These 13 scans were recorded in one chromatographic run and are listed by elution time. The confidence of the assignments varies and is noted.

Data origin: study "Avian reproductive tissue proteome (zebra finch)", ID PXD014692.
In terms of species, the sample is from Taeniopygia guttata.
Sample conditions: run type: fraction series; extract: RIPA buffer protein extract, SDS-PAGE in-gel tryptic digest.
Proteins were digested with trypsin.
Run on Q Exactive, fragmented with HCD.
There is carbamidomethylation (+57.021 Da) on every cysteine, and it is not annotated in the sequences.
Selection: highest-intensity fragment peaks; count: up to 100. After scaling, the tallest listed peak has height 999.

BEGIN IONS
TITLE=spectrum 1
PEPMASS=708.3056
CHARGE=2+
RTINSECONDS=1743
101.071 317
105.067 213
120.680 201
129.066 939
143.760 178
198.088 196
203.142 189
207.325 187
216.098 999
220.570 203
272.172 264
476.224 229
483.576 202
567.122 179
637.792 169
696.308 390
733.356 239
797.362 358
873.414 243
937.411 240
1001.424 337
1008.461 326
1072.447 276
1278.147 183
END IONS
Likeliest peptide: GASQAGM(+15.99)TGYGM(+15.99)PR
Probability correct: 75%
Not ruled out: something else (25%)
Peak assignments: 101.07 -> a2, 129.07 -> b2, 198.09 -> b3-H2O, 216.10 -> b3, 272.17 -> y2, 476.22 -> y4, 696.31 -> y6, 797.36 -> y7, 1001.42 -> y9, 1008.46 -> y10-CH4SO, 1072.45 -> y10

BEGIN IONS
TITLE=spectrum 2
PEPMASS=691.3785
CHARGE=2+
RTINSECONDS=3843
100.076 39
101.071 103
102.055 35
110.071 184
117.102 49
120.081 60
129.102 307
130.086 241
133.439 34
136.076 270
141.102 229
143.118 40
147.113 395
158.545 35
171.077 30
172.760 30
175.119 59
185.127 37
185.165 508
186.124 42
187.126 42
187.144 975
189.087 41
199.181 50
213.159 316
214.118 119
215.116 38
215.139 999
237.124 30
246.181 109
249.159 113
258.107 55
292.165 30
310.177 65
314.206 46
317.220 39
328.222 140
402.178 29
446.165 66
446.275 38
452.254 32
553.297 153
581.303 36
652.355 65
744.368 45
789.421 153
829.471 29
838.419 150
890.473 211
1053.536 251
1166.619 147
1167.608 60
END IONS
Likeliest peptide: TLIYTHVTAAYK at M+1
Probability correct: 99%
Not ruled out: none in contention
Chemical formula: C65H101N15O18
From protein: superoxide dismutase (CYGB, A0A674GE23)
Peak assignments: 110.07 -> imm(H), 129.10 -> y1-H2O, 130.09 -> y1-NH3, 136.08 -> imm(Y), 147.11 -> y1, 187.14 -> a2, 215.14 -> b2, 292.17 -> y2-H2O, 310.18 -> y2, 328.22 -> b3, 402.18 -> internal YTH, 452.25 -> y4, 553.30 -> y5, 789.42 -> y7, 890.47 -> y8, 1053.54 -> y9, 1166.62 -> y10

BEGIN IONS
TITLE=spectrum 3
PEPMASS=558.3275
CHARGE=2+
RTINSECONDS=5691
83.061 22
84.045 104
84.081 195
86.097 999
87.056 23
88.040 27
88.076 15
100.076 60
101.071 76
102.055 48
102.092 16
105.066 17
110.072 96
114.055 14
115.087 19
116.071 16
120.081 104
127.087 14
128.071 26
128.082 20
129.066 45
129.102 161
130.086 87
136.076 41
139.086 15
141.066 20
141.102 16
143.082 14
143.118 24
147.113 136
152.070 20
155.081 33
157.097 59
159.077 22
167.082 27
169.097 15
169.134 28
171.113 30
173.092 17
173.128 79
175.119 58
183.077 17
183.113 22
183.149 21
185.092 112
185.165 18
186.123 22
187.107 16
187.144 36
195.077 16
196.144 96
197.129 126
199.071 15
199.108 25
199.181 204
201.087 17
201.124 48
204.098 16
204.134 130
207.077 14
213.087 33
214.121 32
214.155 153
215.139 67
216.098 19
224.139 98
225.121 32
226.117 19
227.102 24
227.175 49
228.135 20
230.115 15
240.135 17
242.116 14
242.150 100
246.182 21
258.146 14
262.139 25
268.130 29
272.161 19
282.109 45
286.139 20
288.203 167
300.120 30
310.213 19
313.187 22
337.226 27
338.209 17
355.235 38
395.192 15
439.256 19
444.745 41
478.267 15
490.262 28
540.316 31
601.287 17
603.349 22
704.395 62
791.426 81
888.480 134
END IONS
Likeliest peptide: IIPSTLSDLR at M+1
Probability correct: 95%
Not ruled out: none in contention
Chemical formula: C49H87N13O16
From protein: Sulfiredoxin-1 (A0A674GYZ3)
Peak assignments: 86.10 -> imm(L/I), 88.04 -> imm(D), 175.12 -> y1, 199.18 -> a2, 227.18 -> b2, 268.13 -> internal PST-H2O, 286.14 -> internal PST, 288.20 -> y2, 444.75 -> y8++, 490.26 -> y4, 601.29 -> internal PSTLSD, 603.35 -> y5, 704.40 -> y6, 791.43 -> y7, 888.48 -> y8

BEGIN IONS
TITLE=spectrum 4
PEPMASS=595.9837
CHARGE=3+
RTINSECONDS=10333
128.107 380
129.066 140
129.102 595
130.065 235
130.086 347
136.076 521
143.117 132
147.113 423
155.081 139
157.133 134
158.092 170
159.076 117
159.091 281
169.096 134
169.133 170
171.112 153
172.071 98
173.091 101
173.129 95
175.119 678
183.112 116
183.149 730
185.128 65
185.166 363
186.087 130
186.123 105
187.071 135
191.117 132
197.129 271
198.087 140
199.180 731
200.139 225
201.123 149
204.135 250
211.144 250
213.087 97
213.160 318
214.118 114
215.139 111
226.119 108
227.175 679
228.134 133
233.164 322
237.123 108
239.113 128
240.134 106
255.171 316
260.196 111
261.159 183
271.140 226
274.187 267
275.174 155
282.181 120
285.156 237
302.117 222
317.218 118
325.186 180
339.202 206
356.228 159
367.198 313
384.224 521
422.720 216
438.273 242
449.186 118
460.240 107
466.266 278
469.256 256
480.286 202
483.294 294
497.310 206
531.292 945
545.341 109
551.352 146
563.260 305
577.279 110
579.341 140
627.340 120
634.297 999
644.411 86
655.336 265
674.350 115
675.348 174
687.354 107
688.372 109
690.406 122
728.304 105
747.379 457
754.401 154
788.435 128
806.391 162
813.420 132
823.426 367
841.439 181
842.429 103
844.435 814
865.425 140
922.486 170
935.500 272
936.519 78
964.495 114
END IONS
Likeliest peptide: AFIHWVSVPLACEVR at M+2
Probability correct: 99%
Not ruled out: none in contention
Chemical formula: C83H126N22O20S
From protein: Glutamine--tRNA ligase (QARS1, H0ZF52)
Peak assignments: 158.09 -> y1-NH3, 159.09 -> imm(W), 175.12 -> y1, 191.12 -> a2, 274.19 -> y2, 282.18 -> internal PLA, 422.72 -> y7++, 469.26 -> b4, 563.26 -> y4, 627.34 -> a5, 634.30 -> y5, 655.34 -> b5, 747.38 -> y6, 754.40 -> b6, 823.43 -> b7-H2O, 841.44 -> b7, 844.44 -> y7, 922.49 -> b8-H2O

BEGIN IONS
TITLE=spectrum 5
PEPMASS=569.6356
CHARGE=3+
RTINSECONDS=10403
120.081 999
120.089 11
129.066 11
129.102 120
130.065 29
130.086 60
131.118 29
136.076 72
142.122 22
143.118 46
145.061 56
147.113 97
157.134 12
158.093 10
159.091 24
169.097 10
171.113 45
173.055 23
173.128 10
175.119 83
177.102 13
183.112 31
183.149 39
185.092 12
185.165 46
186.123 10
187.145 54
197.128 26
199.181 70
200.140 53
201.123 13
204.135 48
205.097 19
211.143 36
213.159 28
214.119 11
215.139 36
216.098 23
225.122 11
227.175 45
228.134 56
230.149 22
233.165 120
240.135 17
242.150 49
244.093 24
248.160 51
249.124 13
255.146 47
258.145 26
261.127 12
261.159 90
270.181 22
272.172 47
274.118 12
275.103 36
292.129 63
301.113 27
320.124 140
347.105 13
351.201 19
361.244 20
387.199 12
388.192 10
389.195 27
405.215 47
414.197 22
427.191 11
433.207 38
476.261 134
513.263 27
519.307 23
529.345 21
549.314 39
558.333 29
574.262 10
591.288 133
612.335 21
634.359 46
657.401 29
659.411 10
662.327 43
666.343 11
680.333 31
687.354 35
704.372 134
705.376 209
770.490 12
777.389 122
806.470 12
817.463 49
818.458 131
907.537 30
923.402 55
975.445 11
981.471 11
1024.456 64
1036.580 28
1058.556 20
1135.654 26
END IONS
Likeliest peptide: SGLNLYDHFANILTK at M+1
Probability correct: 90%
Not ruled out: none in contention
Chemical formula: C78H120N20O23
From protein: Radial spoke head 6 homolog A (RSPH4A, A0A674HNQ3)
Peak assignments: 120.08 -> imm(F), 129.10 -> y1-H2O, 130.09 -> y1-NH3, 136.08 -> imm(Y), 145.06 -> b2, 147.11 -> y1, 230.15 -> a3, 240.14 -> b3-H2O, 248.16 -> y2, 258.15 -> b3, 361.24 -> y3, 659.41 -> y6, 806.47 -> y7, 1058.56 -> y9

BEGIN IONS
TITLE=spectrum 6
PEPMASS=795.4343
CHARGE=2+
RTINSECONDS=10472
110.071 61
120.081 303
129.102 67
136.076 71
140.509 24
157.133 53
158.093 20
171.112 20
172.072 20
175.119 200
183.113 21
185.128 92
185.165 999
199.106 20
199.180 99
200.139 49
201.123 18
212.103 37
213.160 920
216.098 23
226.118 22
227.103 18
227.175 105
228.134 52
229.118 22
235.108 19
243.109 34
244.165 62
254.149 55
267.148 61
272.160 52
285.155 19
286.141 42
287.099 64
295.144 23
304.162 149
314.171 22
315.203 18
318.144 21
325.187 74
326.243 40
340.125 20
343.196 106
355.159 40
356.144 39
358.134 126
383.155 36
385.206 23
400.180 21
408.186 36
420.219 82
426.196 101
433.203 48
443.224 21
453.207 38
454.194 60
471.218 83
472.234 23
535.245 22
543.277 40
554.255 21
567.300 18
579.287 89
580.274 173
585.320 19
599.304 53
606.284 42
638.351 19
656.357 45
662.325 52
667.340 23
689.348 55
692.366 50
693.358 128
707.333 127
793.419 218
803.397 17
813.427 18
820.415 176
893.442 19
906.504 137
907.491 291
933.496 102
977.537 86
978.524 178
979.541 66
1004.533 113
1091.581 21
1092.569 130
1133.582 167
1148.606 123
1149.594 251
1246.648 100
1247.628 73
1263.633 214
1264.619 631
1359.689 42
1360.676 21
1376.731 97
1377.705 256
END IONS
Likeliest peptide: IASAIEAILTADSASR at M+1
Probability correct: 99%
Not ruled out: none in contention
Chemical formula: C67H117N19O25
From protein: Ubiquitin carboxyl-terminal hydrolase (USP5, H0ZSU5)
Peak assignments: 157.13 -> a2, 158.09 -> y1-NH3, 175.12 -> y1, 185.13 -> b2, 244.17 -> a3, 254.15 -> b3-H2O, 272.16 -> b3, 315.20 -> a4, 325.19 -> b4-H2O, 343.20 -> b4, 420.22 -> y4, 535.25 -> y5, 567.30 -> y11++, 585.32 -> b6, 606.28 -> y6, 638.35 -> b7-H2O, 656.36 -> b7, 707.33 -> y7, 803.40 -> y8-NH3, 820.42 -> y8, 933.50 -> y9, 1004.53 -> y10, 1133.58 -> y11, 1246.65 -> y12

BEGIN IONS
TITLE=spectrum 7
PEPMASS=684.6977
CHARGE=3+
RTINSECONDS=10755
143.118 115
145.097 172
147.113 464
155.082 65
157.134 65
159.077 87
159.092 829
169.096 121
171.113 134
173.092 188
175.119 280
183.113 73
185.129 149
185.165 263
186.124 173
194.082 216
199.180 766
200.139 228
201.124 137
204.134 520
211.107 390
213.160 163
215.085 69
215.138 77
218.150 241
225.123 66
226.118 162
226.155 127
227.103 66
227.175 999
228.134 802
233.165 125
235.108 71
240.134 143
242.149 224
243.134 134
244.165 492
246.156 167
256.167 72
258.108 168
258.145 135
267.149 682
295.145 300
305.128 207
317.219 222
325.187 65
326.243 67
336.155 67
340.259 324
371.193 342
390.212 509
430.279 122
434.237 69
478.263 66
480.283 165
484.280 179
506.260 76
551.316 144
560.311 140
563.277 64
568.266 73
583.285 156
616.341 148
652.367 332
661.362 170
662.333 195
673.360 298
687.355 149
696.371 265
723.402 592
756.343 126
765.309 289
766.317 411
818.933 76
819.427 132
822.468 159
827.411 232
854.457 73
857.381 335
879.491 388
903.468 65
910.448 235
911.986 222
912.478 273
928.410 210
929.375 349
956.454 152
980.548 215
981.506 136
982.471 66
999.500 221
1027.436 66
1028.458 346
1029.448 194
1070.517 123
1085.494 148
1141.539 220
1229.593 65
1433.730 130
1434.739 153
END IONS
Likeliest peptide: KGFSYLMTAATGVATAYVAK at M+2
Probability correct: 99%
Not ruled out: none in contention
Chemical formula: C94H148N22O27S
Peak assignments: 147.11 -> y1, 169.10 -> b2-NH3, 186.12 -> b2, 200.14 -> y2-H2O, 201.12 -> y2-NH3, 218.15 -> y2, 228.13 -> internal GVA, 240.13 -> internal TGV-H2O, 258.15 -> internal TGV, 317.22 -> y3, 336.16 -> internal TAY, 480.28 -> y4, 551.32 -> y5, 583.29 -> b5, 652.37 -> y6, 696.37 -> b6, 723.40 -> y7, 822.47 -> y8, 827.41 -> b7, 879.49 -> y9, 910.45 -> b8-H2O, 980.55 -> y10, 982.47 -> b9-NH3, 999.50 -> b9

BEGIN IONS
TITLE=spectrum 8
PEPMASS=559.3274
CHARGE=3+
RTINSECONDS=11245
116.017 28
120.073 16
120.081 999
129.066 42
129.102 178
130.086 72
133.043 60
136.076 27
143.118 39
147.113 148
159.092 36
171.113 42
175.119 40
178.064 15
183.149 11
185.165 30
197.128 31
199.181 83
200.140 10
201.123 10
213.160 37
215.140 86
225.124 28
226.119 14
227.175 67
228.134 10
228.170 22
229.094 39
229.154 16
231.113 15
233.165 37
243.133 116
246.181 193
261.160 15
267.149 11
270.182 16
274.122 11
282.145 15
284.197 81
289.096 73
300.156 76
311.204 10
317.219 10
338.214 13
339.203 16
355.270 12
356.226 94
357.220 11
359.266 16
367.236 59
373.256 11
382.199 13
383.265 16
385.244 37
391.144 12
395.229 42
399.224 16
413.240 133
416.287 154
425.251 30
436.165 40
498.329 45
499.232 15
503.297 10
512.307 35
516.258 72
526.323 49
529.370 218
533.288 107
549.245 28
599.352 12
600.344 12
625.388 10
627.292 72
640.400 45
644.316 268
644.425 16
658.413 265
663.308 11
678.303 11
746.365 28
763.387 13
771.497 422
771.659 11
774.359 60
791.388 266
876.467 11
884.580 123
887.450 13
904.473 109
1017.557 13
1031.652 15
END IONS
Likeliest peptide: KNICQFLLEIGIVK at M+1
Probability correct: 99%
Not ruled out: none in contention
Chemical formula: C77H131N19O20S
From protein: Eukaryotic translation initiation factor 1B (EIF1B, A0A674HG50)
Peak assignments: 120.08 -> imm(F), 129.10 -> y1-H2O, 130.09 -> y1-NH3, 133.04 -> imm(C(cam)), 143.12 -> internal IG-CO, 147.11 -> y1, 171.11 -> internal IG, 185.17 -> internal IV-CO, 199.18 -> internal LL-CO, 200.14 -> internal NI-CO, 213.16 -> internal IV, 215.14 -> internal LE-CO, 225.12 -> internal LE-H2O, 226.12 -> b2-NH3, 227.18 -> internal LL, 228.13 -> internal NI, 228.17 -> y2-H2O, 229.15 -> y2-NH3, 233.17 -> internal FL-CO, 243.13 -> internal LE, 246.18 -> y2, 261.16 -> internal FL, 270.18 -> internal GIV, 274.12 -> internal IC, 282.15 -> internal EIG-H2O, 284.20 -> internal IGI, 289.10 -> internal CQ, 300.16 -> internal EIG, 338.21 -> b3-H2O, 339.20 -> b3-NH3, 356.23 -> b3, 359.27 -> y3, 383.27 -> internal IGIV, 413.24 -> internal LEIG, 416.29 -> y4, 436.17 -> internal CQF, 499.23 -> b4-NH3, 516.26 -> b4, 529.37 -> y5, 549.25 -> internal ICQF, 627.29 -> b5-NH3, 640.40 -> y6-H2O, 644.32 -> b5, 658.41 -> y6, 763.39 -> a6, 771.50 -> y7, 774.36 -> b6-NH3, 791.39 -> b6, 884.58 -> y8, 887.45 -> b7-NH3, 904.47 -> b7, 1017.56 -> b8, 1031.65 -> y9

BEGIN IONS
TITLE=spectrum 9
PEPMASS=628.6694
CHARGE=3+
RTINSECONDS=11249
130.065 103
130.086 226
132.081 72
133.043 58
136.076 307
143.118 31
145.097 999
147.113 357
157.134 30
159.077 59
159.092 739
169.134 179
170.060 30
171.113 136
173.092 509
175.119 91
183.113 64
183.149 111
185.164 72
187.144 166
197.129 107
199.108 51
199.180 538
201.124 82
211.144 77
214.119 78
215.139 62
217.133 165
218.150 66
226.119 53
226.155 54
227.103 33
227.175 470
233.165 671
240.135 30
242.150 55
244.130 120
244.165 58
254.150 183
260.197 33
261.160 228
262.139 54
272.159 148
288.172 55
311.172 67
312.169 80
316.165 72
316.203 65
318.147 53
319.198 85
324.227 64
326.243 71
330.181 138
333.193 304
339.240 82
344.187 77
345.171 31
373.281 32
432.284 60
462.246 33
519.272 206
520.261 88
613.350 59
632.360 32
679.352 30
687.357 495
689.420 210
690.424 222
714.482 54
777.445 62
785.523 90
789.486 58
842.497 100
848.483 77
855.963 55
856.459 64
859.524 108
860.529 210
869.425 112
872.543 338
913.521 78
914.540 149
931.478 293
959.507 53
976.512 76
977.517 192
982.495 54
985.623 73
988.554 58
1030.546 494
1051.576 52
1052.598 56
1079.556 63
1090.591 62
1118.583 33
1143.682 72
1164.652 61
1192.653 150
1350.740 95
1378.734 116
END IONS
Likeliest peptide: TAAAYRPFYPLLWWK at M+1
Probability correct: 99%
Not ruled out: none in contention
Chemical formula: C96H131N21O19
From protein: Secretogranin-1 (CHGB, A0A674HUC2)
Peak assignments: 130.09 -> y1-NH3, 136.08 -> imm(Y), 145.10 -> a2, 147.11 -> y1, 159.09 -> imm(W), 173.09 -> b2, 214.12 -> internal AAA, 226.12 -> b3-H2O, 244.13 -> b3, 316.17 -> y2-NH3, 324.23 -> internal PLL, 333.19 -> y2, 462.25 -> internal AAYR, 519.27 -> y3, 632.36 -> y4, 842.50 -> y6, 855.96 -> y13++, 856.46 -> y13++ isotope

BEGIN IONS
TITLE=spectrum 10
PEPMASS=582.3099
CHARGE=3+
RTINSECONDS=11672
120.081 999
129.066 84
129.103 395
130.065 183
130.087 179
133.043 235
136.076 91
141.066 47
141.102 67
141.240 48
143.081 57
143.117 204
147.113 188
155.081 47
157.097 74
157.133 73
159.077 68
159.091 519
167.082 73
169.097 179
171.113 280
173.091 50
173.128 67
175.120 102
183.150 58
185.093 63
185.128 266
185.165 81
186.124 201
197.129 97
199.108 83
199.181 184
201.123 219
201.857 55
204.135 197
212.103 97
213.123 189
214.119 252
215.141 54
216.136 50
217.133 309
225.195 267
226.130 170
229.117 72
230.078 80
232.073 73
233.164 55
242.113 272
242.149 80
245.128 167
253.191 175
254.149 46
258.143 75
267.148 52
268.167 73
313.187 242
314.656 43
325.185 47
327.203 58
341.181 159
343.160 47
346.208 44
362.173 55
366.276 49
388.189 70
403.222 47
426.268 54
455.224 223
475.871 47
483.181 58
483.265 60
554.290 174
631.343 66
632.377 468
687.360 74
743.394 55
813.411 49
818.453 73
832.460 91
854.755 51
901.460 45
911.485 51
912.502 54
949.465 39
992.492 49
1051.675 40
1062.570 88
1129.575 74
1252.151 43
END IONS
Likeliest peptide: (+42.01)-AAGVNVEPFWPGLFAK
Probability correct: 90%
Not ruled out: none in contention
Chemical formula: C85H121N19O21
Peak assignments: 120.08 -> imm(F), 129.10 -> y1-H2O, 130.09 -> y1-NH3, 147.11 -> y1, 157.10 -> a2, 159.09 -> imm(W), 167.08 -> b2-H2O, 185.09 -> b2, 201.12 -> y2-NH3, 214.12 -> a3, 242.11 -> b3, 268.17 -> y5++, 313.19 -> a4, 341.18 -> b4, 343.16 -> internal NVE, 455.22 -> b5, 483.27 -> y8++, 554.29 -> b6, 632.38 -> y6, 743.39 -> y13-H2O++, 818.45 -> y7, 1062.57 -> y9

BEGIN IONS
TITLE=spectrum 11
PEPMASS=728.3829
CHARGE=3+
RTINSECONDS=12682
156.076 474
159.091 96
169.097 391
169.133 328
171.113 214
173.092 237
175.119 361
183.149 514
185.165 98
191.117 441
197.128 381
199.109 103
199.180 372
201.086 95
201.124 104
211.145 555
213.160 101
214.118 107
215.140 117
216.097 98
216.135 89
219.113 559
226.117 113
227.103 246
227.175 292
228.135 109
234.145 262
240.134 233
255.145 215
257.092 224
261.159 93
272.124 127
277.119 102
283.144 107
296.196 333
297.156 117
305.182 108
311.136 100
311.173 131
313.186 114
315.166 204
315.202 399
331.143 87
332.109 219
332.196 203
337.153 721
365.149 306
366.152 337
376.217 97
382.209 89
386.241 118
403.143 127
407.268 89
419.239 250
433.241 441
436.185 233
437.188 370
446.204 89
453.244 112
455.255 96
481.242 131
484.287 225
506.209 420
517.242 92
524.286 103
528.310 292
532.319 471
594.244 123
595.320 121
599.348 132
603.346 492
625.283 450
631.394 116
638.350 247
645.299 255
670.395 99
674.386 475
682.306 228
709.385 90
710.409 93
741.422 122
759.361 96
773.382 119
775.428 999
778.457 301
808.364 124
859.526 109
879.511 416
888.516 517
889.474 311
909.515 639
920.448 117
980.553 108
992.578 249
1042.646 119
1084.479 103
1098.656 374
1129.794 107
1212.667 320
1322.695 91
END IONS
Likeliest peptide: VSQMAQYFEPLITAAVGAASK at M+1
Probability correct: 99%
Not ruled out: none in contention
Chemical formula: C98H156N24O30S
From protein: Talin 1 (TLN1, H0YUF7)
Peak assignments: 169.10 -> b2-H2O, 216.14 -> y2-H2O, 228.14 -> internal AVG, 234.15 -> y2, 297.16 -> b3-H2O, 305.18 -> y3, 315.17 -> b3, 331.14 -> internal QMA, 376.22 -> y4, 433.24 -> y5, 446.20 -> b4, 517.24 -> b5, 603.35 -> y7, 645.30 -> b6, 674.39 -> y8, 775.43 -> y9, 808.36 -> b7, 888.52 -> y10, 1084.48 -> b9, 1098.66 -> y12

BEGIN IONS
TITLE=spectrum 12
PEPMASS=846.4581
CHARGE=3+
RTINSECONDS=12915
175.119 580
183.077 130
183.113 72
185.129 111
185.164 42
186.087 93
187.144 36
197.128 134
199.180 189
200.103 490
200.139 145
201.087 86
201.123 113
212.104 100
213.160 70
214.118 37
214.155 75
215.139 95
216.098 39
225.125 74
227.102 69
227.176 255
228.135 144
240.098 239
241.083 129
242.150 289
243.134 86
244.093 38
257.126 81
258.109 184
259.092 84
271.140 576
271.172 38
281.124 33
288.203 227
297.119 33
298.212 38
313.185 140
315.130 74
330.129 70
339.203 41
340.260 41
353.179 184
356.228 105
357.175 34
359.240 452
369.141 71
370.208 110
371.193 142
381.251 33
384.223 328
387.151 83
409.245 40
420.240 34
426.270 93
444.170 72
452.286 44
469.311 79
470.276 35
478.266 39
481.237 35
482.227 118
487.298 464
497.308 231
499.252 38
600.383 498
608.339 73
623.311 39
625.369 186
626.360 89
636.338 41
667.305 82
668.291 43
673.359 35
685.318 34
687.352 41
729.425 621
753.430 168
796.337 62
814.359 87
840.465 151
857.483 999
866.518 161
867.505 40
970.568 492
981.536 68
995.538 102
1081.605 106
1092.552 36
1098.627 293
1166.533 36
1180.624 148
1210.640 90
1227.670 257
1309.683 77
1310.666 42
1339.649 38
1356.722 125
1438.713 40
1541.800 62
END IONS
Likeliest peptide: AQALLQQLENAEEQLQELQALR at M+1
Probability correct: 99%
Not ruled out: none in contention
Chemical formula: C108H182N32O38
From protein: Kinesin-like protein (KIFC1, A0A674H0V3)
Peak assignments: 175.12 -> y1, 183.08 -> b2-NH3, 185.13 -> internal AL, 186.09 -> internal NA, 199.18 -> internal LL-CO, 200.10 -> b2, 201.09 -> internal AE, 214.16 -> internal LQ-CO, 215.14 -> internal LE-CO, 216.10 -> internal EN-CO, 225.13 -> internal LE-H2O, 227.18 -> internal LL, 240.10 -> internal EQ-H2O, 241.08 -> internal EE-H2O, 242.15 -> internal LQ, 243.13 -> internal LE, 244.09 -> internal EN, 257.13 -> internal QQ, 258.11 -> internal EQ, 259.09 -> internal EE, 271.14 -> b3, 288.20 -> y2, 297.12 -> internal ENA-H2O, 298.21 -> internal ALL, 313.19 -> internal QAL, 315.13 -> internal ENA, 330.13 -> internal AEE, 353.18 -> internal QLE-H2O, 356.23 -> a4, 357.18 -> internal LEN, 359.24 -> y3, 369.14 -> internal EEQ-H2O, 370.21 -> internal LQQ, 371.19 -> internal QLE, 384.22 -> b4, 387.15 -> internal EEQ, 420.24 -> y7-H2O++, 426.27 -> internal QALL, 444.17 -> internal ENAE, 469.31 -> a5, 470.28 -> y4-NH3, 487.30 -> y4, 497.31 -> b5, 499.25 -> internal QQLE, 600.38 -> y5, 608.34 -> b6-NH3, 625.37 -> b6, 729.43 -> y6, 753.43 -> b7, 840.47 -> y7-NH3, 857.48 -> y7, 866.52 -> b8, 970.57 -> y8, 1081.61 -> y9-NH3, 1098.63 -> y9, 1180.62 -> b11, 1210.64 -> y10-NH3, 1227.67 -> y10, 1309.68 -> b12, 1356.72 -> y11, 1438.71 -> b13, 1541.80 -> y13

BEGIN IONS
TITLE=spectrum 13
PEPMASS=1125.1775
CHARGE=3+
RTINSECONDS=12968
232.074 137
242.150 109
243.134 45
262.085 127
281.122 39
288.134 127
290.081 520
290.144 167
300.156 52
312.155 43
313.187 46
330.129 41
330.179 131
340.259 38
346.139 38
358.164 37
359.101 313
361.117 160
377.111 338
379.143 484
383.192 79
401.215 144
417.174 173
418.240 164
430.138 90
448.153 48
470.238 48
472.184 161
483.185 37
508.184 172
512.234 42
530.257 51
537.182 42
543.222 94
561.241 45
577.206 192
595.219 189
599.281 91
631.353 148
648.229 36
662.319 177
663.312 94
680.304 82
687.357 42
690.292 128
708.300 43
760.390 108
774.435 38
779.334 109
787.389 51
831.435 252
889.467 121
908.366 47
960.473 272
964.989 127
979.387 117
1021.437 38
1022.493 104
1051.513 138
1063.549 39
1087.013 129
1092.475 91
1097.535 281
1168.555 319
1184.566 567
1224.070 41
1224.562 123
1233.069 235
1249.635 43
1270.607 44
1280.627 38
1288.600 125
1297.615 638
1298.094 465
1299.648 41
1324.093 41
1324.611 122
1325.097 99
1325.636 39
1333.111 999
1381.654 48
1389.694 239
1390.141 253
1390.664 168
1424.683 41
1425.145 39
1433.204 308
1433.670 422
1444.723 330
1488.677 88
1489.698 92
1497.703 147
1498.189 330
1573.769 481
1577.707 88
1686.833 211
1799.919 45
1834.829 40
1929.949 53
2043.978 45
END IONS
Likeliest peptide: FACESIAEEYEDELIEFLSHEAENVKDR at M+1
Probability correct: 99%
Not ruled out: none in contention
Chemical formula: C146H218N36O54S
From protein: Saposin B-type domain-containing protein (CNPY2, A0A674G7R3)
Peak assignments: 232.07 -> internal AC, 243.13 -> internal EL, 262.09 -> internal CE-CO, 290.08 -> internal CE, 290.14 -> y2, 330.13 -> internal AEE, 359.10 -> internal CES-H2O, 361.12 -> internal ACE, 377.11 -> internal CES, 379.14 -> b3, 401.22 -> y3-NH3, 418.24 -> y3, 508.18 -> b4, 537.18 -> internal EYED, 577.21 -> b5-H2O, 595.22 -> b5, 631.35 -> y5, 680.30 -> a6, 690.29 -> b6-H2O, 708.30 -> b6, 760.39 -> y6, 779.33 -> b7, 787.39 -> y13++, 831.44 -> y7, 908.37 -> b8, 960.47 -> y8, 964.99 -> y16++, 1022.49 -> y17++, 1087.01 -> y18++, 1097.54 -> y9, 1168.56 -> y19++, 1184.57 -> y10, 1224.07 -> y20-H2O++, 1224.56 -> y20-NH3++, 1233.07 -> y20++, 1280.63 -> y11-NH3, 1288.60 -> y21-H2O++, 1297.62 -> y21++, 1324.09 -> y22-H2O++, 1324.61 -> y22-NH3++, 1333.11 -> y22++, 1424.68 -> y24-NH3++, 1444.72 -> y12, 1488.68 -> y25-H2O++, 1497.70 -> y25++, 1573.77 -> y13, 1577.71 -> y26++, 1686.83 -> y14, 1799.92 -> y15, 2043.98 -> y17